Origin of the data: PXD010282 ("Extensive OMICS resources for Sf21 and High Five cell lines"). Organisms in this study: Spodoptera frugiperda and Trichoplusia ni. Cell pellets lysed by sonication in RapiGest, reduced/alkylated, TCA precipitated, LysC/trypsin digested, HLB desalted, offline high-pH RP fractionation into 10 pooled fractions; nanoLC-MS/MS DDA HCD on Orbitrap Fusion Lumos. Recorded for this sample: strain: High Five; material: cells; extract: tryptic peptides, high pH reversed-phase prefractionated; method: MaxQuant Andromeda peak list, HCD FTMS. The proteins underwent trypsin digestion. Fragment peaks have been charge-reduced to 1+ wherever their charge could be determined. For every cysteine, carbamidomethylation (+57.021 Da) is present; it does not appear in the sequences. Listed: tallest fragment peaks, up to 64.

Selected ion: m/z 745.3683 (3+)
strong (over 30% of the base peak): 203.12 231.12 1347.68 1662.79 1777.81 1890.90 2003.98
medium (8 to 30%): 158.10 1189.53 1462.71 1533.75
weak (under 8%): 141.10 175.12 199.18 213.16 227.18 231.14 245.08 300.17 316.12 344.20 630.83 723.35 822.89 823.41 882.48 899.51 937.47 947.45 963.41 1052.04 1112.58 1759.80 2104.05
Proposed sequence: MVILDEADSMTEGAQQALRR, near certain, 99%
Modified residues: none
Formula: C91H156N28O33S2
Calculated mass: 2233.0831 Da
Precursor mass error: -0.0 ppm
Matched intensity: 91%
Backbone bonds with an ion: 10 of 19
Taxon: Trichoplusia ni
Observed mass: 2233.083 Da
Ion assignments: 1777.81 -> y16, 2003.98 -> y18, 1890.90 -> y17, 1662.79 -> y15, 1347.68 -> y12, 203.12 -> a2, 231.12 -> b2, 1533.75 -> y14, 1462.71 -> y13, 344.20 -> b3, 1759.80 -> y16-H2O, 199.18 -> int IL-CO, 899.51 -> y8, 1112.58 -> y10-NH3, 822.89 -> y15-H2O²⁺, 175.12 -> y1, 630.83 -> y11²⁺, 316.12 -> int DEA, 227.18 -> int IL, 723.35 -> y13-NH3²⁺, 213.16 -> int VI, 245.08 -> int DE